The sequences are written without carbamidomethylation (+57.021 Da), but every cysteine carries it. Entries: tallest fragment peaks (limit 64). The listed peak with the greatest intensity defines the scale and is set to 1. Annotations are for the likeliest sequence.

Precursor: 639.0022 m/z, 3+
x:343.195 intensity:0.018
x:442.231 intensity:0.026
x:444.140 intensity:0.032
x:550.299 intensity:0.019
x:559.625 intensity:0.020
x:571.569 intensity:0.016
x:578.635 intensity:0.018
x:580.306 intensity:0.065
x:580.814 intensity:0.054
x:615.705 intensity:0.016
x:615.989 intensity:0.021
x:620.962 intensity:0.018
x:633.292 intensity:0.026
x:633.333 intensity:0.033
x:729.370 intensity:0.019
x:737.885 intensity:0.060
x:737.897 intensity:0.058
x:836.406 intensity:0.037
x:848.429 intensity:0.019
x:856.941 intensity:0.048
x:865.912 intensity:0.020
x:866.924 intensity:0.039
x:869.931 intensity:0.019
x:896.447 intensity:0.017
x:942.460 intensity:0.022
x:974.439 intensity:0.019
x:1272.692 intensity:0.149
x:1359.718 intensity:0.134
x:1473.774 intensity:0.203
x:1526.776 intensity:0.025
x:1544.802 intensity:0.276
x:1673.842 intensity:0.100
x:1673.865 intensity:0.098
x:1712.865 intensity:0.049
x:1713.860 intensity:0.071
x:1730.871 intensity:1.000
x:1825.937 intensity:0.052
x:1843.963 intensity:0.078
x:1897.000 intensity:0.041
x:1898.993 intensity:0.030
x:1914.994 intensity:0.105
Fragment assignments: 580.31 = y10^2; 1272.69 = y11; 1359.72 = y12; 1473.77 = y13; 1544.80 = y14; 1673.84 = y15; 1730.87 = y16; 1843.96 = y17; 442.23 = b5; 942.46 = y8-NH3; 1526.78 = y14-H2O; 1712.87 = y16-H2O; 1713.86 = y16-NH3; 856.94 = y16-H2O^2; 1825.94 = y17-H2O; 633.33 = p-NH3^3; 1914.99 = p
Proposed peptide: ALGEANSLSITAETRPER (0.90)
Modified residues: none
Molecular formula: C79H135N25O30
Monoisotopic mass: 1913.9807 Da
Precursor error: +2.1 ppm
Share of listed intensity explained: 77%
Cleavages seen: 8 of 17
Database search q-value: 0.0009
Stretches of unproven order: S9-R18

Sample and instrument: Proteins were digested with trypsin. Instrument used: timsTOF HT.